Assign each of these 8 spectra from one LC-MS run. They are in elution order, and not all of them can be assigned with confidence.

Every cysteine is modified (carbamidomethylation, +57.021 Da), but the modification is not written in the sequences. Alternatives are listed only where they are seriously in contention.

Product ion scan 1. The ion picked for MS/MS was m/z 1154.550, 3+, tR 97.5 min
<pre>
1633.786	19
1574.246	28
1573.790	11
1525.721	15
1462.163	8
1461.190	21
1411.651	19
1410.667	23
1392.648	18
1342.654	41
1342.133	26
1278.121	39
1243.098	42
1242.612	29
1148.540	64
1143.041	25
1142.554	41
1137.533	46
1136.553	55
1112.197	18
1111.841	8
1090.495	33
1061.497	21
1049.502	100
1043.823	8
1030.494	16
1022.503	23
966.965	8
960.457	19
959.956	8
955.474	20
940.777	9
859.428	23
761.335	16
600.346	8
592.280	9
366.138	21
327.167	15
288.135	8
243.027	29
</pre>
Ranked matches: {"EWPQTHQASISYTGPTERPPNEPEETPVQR": "probable"}
PTMs: none | Molecular formula: C150H225N43O52 | Matched intensity: 50% | From protein: Acylglycerol kinase, mitochondrial (AGK, Q53H12) | Precursor neutral mass: 3460.628 Da
Explained peaks: y5 600.346; y8 955.474; y12 1392.648; y17^2+ 966.965; y20^2+ 1142.554; y22^2+ 1242.612; y23^2+ 1278.121; y24^2+ 1342.133; y25^2+ 1410.667; y26^2+ 1461.190; y28^2+ 1573.790; y28^3+ 1049.502; y19-NH3^2+ 1090.495; b6-H2O 761.335; b12-NH3 1411.651; a2 288.135; precursor-H2O^3+ 1148.540; int PQTHQ 592.280

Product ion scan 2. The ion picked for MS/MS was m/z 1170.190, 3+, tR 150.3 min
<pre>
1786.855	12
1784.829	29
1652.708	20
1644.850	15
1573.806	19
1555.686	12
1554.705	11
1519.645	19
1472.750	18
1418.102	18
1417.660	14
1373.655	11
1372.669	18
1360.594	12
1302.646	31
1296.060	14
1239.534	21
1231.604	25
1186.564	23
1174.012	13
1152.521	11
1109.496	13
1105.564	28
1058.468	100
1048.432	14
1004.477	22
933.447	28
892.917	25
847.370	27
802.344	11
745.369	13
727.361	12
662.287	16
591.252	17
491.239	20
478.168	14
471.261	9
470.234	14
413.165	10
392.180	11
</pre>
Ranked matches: {"NIGNAGFNEIMECCLPAEDSVKPNPGSDMNAR via the M+1 peak": "possible", "NIGNAGFN[+0.9840]EIMECCLPAEDSVKPNPGSDMNAR": "possible"}
From protein: Arf-GAP with SH3 domain, ANK repeat and PH domain-containing protein 2 (ASAP2, O43150) | Precursor neutral mass: 3507.548 Da (M+1 peak)
Explained peaks (best match): y4 491.239; y8 847.370; y10 1058.468; y11 1186.564; y13 1372.669; y17 1784.829; y17^2+ 892.917; y20^2+ 1109.496; y21^2+ 1174.012; y22^2+ 1239.534; y23^2+ 1296.060; y24^2+ 1360.594; y27^2+ 1519.645; b5 470.234; int PAED 413.165

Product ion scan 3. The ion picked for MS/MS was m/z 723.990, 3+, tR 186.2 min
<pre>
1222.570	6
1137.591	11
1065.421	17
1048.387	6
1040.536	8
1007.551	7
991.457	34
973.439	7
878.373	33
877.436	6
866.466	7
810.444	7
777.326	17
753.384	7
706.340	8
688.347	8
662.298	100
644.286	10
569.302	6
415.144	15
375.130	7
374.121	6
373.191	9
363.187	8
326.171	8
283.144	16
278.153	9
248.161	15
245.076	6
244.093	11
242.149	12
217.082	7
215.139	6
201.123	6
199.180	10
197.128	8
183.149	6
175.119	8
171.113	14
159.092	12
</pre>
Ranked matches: {"GLFDEEMNEILTDPSDDTK via the M+1 peak": "probable"}
PTMs: none | Molecular formula: C91H141N21O38S | Matched intensity: 65% | From protein: Plectin (PLEC, Q15149) | Precursor neutral mass: 2168.948 Da (M+1 peak)
Explained peaks: y2 248.161; y3 363.187; y6 662.298; y7 777.326; y8 878.373; y9 991.457; b2 171.113; b9 1065.421; y6-H2O 644.286; y9-H2O 973.439; b9-NH3 1048.387; int LT-H2O 197.128; int LT 215.139; int TD 217.082; int NE 244.093; int DE 245.076; int DEE 374.121; int EMN 375.130; int DPSD 415.144

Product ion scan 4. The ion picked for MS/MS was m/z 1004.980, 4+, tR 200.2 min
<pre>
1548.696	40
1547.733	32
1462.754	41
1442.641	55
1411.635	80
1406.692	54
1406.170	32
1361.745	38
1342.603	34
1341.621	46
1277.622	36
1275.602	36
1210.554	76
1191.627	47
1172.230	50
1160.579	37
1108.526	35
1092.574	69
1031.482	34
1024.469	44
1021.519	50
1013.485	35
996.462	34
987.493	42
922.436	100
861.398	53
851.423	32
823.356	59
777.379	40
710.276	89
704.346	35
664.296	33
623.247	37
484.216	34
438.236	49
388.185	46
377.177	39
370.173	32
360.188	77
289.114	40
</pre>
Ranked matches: {"SGSGVNPYCGLIEEAYGLDKIEFLQSHENQEIYQK via the M+1 peak": "unlikely", "SGSGVNPYCGLIEEAYGLDKIEFLQ[+0.9840]SHENQEIYQK": "unlikely"}
Precursor neutral mass: 4015.891 Da (M+1 peak)
Explained peaks (best match): y3 438.236; y10 1275.602; y23^2+ 1406.170; y29^3+ 1172.230; b4 289.114; b5 388.185; b28^2+ 1547.733; b5-H2O 370.173; b6-H2O 484.216; a5 360.188

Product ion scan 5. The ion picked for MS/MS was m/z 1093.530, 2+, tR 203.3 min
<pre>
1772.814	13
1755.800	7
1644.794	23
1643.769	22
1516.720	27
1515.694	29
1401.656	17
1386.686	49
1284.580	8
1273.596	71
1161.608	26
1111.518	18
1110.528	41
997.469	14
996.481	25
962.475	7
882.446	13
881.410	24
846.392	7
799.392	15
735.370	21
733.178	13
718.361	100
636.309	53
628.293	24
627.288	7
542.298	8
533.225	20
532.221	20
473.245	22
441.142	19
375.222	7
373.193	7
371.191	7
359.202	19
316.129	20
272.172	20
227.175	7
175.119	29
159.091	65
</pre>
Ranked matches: {"LLWEQELYNNFVYNSPR via the M+1 peak": "probable"}
PTMs: none | Molecular formula: C102H145N25O29 | Matched intensity: 72% | From protein: Actin nucleation-promoting factor WASL (WASL, O00401) | Precursor neutral mass: 2185.045 Da (M+1 peak)
Explained peaks: y1 175.119; y2 272.172; y3 359.202; y4 473.245; y5 636.309; y6 735.370; y7 882.446; y8 996.481; y9 1110.528; y10 1273.596; y11 1386.686; y12 1515.694; y13 1643.769; y14 1772.814; b2 227.175; b4 542.298; b6 799.392; y6-NH3 718.361; y10-H2O^2+ 628.293; y14-NH3 1755.800; int WE 316.129; int QEL 371.191; immonium W 159.091

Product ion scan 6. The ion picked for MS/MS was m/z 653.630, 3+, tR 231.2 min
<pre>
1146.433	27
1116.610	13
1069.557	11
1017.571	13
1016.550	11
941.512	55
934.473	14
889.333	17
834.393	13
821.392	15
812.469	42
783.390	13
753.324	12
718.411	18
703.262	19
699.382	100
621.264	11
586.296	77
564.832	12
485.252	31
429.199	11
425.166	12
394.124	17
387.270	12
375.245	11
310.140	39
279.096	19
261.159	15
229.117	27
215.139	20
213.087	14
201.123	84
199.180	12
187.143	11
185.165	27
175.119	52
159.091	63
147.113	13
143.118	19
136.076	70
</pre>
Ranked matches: {"YDDPPDWQEILTYFR via the M+1 peak": "possible", "YDDPPDWQ[+0.9840]EILTYFR": "unlikely"}
From protein: ATP-binding cassette sub-family E member 1 (ABCE1, P61221) | Precursor neutral mass: 1957.868 Da (M+1 peak)
Explained peaks (best match): y1 175.119; y3 485.252; y4 586.296; y5 699.382; y6 812.469; y7 941.512; y8 1069.557; b2 279.096; b3 394.124; b6 703.262; b7 889.333; b9 1146.433; int LT-CO 187.143; int DP 213.087; int LT 215.139; int DPP 310.140; int DDPP 425.166; int PPDWQE 753.324; immonium Y 136.076; immonium W 159.091

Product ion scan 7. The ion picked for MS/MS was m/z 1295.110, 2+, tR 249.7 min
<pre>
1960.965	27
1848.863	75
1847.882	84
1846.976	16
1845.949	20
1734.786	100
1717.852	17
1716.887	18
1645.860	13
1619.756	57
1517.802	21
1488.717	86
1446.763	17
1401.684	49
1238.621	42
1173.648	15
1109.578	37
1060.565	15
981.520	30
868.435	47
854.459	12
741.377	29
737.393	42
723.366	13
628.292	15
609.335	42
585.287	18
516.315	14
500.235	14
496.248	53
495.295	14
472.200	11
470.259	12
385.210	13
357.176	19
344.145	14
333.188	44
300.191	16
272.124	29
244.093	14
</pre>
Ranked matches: {"GVDLDQLLDMSYEQLMQLYSAR via the M+1 peak": "probable"}
PTMs: none | Molecular formula: C112H178N28O38S2 | Matched intensity: 76% | From protein: Small ribosomal subunit protein uS19 (RPS15, P62841) | Precursor neutral mass: 2588.205 Da (M+1 peak)
Explained peaks: y3 333.188; y4 496.248; y5 609.335; y6 737.393; y7 868.435; y8 981.520; y9 1109.578; y10 1238.621; y11 1401.684; y12 1488.717; y13 1619.756; y14 1734.786; y15 1847.882; y16 1960.965; b3 272.124; b4 385.210; b5 500.235; b6 628.292; b7 741.377; b8 854.459; b7-H2O 723.366; int DQ 244.093; int DLD 344.145; int LDQ 357.176; int LDQL 470.259

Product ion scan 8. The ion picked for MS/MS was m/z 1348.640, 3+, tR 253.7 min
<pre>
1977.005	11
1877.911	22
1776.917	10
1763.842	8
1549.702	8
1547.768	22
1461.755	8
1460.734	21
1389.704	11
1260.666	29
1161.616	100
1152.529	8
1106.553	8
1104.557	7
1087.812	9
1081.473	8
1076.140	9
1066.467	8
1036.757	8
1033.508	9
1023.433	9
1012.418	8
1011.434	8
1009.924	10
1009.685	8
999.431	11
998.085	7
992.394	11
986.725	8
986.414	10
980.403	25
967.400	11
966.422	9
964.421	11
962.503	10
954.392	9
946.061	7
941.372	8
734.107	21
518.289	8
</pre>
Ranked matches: {"EELDKYWSQQIEESTTVVTTQSAEVGAAETTLTELR via the M+1 peak": "likely"}
Precursor neutral mass: 4042.898 Da (M+1 peak)
Explained peaks: y4 518.289; y8 962.503; y10 1104.557; y11 1161.616; y12 1260.666; y13 1389.704; y14 1460.734; y15 1547.768; y17 1776.917; y18 1877.911; y19 1977.005; b7 964.421; b12 1549.702

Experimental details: The sample was obtained from Homo sapiens. Sample conditions: strain: OVISE; material: cultured cells; genotype: ARID1A mutant with tet-inducible wild-type ARID1A; treatment: doxycycline (ARID1A induction); dose: 1 µg/ml; time: 96 h; medium: RPMI 1640 with 10% fetal calf serum. The proteins were cleaved with trypsin. Which fragmentation method? HCD.